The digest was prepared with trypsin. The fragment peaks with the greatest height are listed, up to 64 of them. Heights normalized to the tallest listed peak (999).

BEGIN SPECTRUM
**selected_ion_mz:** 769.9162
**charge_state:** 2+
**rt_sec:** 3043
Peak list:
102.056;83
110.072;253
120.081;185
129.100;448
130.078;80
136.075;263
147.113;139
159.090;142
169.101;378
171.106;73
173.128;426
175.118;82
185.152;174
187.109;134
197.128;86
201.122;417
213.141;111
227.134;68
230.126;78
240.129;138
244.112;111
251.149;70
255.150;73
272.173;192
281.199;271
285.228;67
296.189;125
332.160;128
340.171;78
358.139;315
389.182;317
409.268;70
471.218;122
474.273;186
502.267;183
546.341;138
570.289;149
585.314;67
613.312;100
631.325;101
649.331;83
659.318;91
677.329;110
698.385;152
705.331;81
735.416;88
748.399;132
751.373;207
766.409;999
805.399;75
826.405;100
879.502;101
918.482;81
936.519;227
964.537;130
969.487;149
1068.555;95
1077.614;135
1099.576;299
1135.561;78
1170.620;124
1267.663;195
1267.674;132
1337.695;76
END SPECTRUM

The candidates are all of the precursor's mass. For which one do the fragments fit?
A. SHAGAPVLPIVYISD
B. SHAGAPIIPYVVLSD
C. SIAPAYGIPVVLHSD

Pick C, SIAPAYGIPVVLHSD. For the b and y ions, the match counts are 0 for A, 0 for B and 10 for C.

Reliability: 0.99
Annotation: 766.409 y7, 173.128 a2, 201.122 b2, 389.182 int PAYG, 358.139 y3, 1099.576 y10, 136.075 Imm-Y, 110.072 Imm-H, 936.519 y9, 1267.663 y12, 502.267 int PAYGI, 570.289 y5, 546.341 int PVVLH, 748.399 y7-H2O, 332.160 int PAY, 1170.620 y11, 471.218 y4, 879.502 y8, 585.314 b6-H2O